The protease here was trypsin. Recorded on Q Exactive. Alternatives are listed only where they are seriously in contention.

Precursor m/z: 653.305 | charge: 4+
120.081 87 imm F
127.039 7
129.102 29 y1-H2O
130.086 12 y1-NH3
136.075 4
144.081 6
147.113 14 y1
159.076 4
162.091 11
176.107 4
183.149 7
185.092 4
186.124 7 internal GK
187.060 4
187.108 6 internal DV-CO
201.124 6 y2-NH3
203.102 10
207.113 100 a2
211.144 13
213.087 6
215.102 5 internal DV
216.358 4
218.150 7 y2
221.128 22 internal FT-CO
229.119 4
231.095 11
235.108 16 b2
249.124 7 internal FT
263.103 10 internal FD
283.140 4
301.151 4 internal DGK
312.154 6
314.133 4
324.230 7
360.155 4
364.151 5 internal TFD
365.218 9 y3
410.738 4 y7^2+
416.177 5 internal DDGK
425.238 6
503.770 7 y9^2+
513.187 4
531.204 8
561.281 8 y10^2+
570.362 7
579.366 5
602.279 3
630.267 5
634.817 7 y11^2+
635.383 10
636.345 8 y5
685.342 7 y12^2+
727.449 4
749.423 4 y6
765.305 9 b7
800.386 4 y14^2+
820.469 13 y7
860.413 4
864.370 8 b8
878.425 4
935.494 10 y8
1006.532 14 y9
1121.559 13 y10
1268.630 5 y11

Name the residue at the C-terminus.
Lysine, i.e. K.

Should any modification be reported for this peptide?
Negative.

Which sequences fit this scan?
SFDDGKDVFTETFDADAIRDFAK, probability 0.99

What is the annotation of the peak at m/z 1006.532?
m/z 1006.532 is assigned as y9, that is, the last 9 residues (ADAIRDFAK), charge 1+.

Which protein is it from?
Protein disulfide-isomerase (AA0117_g930, A0A4Q4NX18, Alternaria alternata), residues 198 to 220; the same sequence is also encoded elsewhere (other genes: 1).

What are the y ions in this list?
y1, y2, y3, y5, y6, y7, y8, y9, y10, y11, y12 and y14.